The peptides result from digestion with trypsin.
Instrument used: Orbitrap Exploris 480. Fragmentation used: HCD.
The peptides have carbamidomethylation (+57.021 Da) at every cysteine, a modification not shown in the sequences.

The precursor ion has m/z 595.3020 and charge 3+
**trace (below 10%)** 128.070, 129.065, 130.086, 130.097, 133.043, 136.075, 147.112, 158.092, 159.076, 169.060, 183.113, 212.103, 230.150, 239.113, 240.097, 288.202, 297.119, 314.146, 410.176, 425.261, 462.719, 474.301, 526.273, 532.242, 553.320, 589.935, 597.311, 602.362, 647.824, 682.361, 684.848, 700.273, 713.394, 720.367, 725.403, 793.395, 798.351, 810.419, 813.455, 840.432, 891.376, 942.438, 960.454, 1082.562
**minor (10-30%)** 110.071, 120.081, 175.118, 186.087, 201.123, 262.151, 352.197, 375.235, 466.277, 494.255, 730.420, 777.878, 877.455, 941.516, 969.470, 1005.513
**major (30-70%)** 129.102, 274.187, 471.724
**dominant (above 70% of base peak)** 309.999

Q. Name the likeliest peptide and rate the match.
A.
#1 TKDAGQTIEDKAHDVR: near certain, 99%

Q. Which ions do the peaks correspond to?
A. 175.118 = y1 | 274.187 = y2 | 526.273 = y4 | 597.311 = y5 | 725.403 = y6 | 840.432 = y7 | 969.470 = y8 | 1082.562 = y9 | 684.848 = y12++ | 720.367 = y13++ | 777.878 = y14++ | 230.150 = b2 | 158.092 = y1-NH3 | 647.824 = y11-NH3++ | 110.071 = Imm-H

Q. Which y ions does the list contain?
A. y1, y2, y4, y5, y6, y7, y8, y9, y12, y13 and y14.